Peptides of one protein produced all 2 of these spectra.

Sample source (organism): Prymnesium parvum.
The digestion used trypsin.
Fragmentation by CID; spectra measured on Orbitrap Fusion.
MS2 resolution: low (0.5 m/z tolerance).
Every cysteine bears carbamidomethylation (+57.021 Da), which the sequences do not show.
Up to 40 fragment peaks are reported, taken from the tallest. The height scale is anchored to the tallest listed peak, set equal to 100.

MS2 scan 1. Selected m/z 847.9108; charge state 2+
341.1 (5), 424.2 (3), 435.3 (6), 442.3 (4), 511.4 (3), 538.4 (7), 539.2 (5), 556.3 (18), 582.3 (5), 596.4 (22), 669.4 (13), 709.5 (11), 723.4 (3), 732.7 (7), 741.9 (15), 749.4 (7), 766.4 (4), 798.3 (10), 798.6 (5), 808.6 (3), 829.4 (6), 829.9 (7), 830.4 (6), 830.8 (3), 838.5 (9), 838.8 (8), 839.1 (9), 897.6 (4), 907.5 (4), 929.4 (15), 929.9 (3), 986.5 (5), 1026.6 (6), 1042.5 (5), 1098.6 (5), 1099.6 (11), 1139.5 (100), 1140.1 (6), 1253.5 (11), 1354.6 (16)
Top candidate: VLQTNPIMESFGCAK (0.99)
Peak identities:
1139.5	y10
556.3	b5
1354.6	y12
741.9	y13++
929.4	y8
669.4	y6
1253.5	y11
798.3	y7
839.1	p-H2O++
538.4	b5-H2O
749.4	b7-NH3
1026.6	b9
435.3	y4
582.3	y5
1042.5	y9
341.1	b3
897.6	b8
442.3	b4
766.4	b7
424.2	b4-H2O

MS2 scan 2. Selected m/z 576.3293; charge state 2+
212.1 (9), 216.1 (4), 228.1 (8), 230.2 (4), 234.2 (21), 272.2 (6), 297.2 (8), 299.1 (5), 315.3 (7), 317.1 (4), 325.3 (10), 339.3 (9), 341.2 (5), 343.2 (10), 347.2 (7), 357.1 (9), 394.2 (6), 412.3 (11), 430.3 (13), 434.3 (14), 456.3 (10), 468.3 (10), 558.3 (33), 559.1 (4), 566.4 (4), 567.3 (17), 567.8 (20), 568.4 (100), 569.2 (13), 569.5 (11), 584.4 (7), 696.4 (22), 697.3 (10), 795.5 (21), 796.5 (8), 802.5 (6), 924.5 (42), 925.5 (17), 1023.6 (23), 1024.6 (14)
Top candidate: KVEVQPGAAPR (0.99)
Peak identities:
568.4	y6
924.5	y9
1023.6	y10
696.4	y7
795.5	y8
925.5	y9 iso1
1024.6	y10 iso1
325.3	y3-H2O
456.3	b4
343.2	y3
697.3	y7 iso1
339.3	b3-H2O
357.1	b3
228.1	b2
796.5	y8 iso1
584.4	b5
272.2	y2
341.2	b6++
566.4	b5-H2O

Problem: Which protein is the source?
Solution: Uncharacterized protein (AB1Y20_009519, A0AB34K4G8).

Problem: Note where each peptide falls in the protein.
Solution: VLQTNPIMESFGCAK (143-157), KVEVQPGAAPR (1120-1130).

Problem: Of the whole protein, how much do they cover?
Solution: Together they cover 26 out of 1374 residues (2%).